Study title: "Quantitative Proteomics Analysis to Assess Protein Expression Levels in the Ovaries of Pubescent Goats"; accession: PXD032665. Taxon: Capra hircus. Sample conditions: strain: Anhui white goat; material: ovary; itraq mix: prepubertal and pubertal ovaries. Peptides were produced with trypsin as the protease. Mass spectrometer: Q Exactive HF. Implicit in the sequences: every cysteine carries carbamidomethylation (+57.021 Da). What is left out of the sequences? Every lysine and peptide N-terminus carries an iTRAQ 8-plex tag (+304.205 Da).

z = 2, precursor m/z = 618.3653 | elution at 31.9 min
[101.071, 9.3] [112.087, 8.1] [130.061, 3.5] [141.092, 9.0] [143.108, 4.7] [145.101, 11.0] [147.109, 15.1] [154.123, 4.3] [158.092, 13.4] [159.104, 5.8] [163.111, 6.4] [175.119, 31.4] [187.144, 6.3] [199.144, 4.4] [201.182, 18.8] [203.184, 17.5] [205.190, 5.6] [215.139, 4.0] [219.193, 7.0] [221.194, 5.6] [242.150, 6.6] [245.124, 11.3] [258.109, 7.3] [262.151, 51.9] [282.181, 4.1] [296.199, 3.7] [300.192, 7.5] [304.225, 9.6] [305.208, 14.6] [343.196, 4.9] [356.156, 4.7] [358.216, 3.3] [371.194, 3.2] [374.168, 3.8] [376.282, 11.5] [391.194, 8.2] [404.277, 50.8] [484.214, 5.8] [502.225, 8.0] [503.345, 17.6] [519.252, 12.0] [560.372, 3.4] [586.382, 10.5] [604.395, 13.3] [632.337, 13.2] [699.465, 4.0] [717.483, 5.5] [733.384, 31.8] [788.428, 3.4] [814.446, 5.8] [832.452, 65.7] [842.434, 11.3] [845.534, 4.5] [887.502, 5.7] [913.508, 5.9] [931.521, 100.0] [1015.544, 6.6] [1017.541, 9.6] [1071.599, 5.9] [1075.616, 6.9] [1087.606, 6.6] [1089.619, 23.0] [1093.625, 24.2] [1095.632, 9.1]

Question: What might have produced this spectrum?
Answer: VVTLQESR, very strong

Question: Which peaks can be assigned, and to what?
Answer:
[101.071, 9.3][imm. Q] [112.087, 8.1][imm. R-NH3] [130.061, 3.5][n/a] [141.092, 9.0][n/a] [143.108, 4.7][n/a] [145.101, 11.0][n/a] [147.109, 15.1][n/a] [154.123, 4.3][n/a] [158.092, 13.4][y1-NH3+] [159.104, 5.8][n/a] [163.111, 6.4][n/a] [175.119, 31.4][y1+] [187.144, 6.3][internal TL-CO] [199.144, 4.4][n/a] [201.182, 18.8][n/a] [203.184, 17.5][n/a] [205.190, 5.6][n/a] [215.139, 4.0][internal TL] [219.193, 7.0][n/a] [221.194, 5.6][n/a] [242.150, 6.6][internal LQ] [245.124, 11.3][y2-NH3+] [258.109, 7.3][internal QE] [262.151, 51.9][y2+] [282.181, 4.1][n/a] [296.199, 3.7][n/a] [300.192, 7.5][n/a] [304.225, 9.6][n/a] [305.208, 14.6][n/a] [343.196, 4.9][internal TLQ] [356.156, 4.7][n/a] [358.216, 3.3][n/a] [371.194, 3.2][internal LQE] [374.168, 3.8][y3-NH3+] [376.282, 11.5][a1+] [391.194, 8.2][y3+] [404.277, 50.8][b1+] [484.214, 5.8][n/a] [502.225, 8.0][y4-NH3+] [503.345, 17.6][b2+] [519.252, 12.0][y4+] [560.372, 3.4][n/a] [586.382, 10.5][b3-H2O+] [604.395, 13.3][b3+] [632.337, 13.2][y5+] [699.465, 4.0][b4-H2O+] [717.483, 5.5][b4+] [733.384, 31.8][y6+] [788.428, 3.4][n/a] [814.446, 5.8][y7-H2O+] [832.452, 65.7][y7+] [842.434, 11.3][n/a] [845.534, 4.5][b5+] [887.502, 5.7][n/a] [913.508, 5.9][n/a] [931.521, 100.0][n/a] [1015.544, 6.6][n/a] [1017.541, 9.6][n/a] [1071.599, 5.9][n/a] [1075.616, 6.9][n/a] [1087.606, 6.6][n/a] [1089.619, 23.0][n/a] [1093.625, 24.2][n/a] [1095.632, 9.1][n/a]

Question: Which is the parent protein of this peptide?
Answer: Nuclear envelope integral membrane protein 1 (NEMP1, A0A452ES74), residues 49 to 56; number of other genes with the same peptide: 2.

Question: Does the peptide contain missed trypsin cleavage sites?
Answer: None.

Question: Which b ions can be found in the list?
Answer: b1, b2, b3, b4 and b5.